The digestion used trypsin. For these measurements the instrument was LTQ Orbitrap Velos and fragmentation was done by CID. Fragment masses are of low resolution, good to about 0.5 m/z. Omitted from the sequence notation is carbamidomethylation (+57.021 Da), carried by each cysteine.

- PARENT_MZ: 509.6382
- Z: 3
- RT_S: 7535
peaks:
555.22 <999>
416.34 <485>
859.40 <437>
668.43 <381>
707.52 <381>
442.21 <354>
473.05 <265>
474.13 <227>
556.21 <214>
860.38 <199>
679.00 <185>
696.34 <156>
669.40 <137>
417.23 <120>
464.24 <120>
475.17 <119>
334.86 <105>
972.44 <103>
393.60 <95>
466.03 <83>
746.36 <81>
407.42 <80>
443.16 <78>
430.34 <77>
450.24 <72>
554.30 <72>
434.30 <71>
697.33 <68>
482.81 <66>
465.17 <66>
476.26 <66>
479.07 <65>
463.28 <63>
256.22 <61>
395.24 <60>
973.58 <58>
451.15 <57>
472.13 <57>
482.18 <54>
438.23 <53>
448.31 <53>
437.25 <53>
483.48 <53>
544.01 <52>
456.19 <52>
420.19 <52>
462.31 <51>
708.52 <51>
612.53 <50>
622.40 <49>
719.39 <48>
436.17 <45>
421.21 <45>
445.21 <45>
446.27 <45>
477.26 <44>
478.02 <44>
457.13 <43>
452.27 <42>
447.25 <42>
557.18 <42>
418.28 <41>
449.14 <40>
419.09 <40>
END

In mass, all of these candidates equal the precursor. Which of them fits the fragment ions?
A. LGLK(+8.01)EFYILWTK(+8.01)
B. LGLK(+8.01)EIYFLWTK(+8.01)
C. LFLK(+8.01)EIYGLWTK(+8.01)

A = LGLK(+8.01)EFYILWTK(+8.01).

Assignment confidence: 0.99
Assigned peaks:
334.86  y5 2+
407.42  y6-H2O 2+
416.34  y6 2+
420.19  b4
430.34  b7 2+
442.21  y3
443.16  y3 isotope
554.30  y8 2+
555.22  y4
556.21  y4 isotope
622.40  y9 2+
668.43  y5
669.40  y5 isotope
679.00  y10 2+
696.34  b6
697.33  b6 isotope
707.52  y11 2+
859.40  b7
860.38  b7 isotope
972.44  b8
973.58  b8 isotope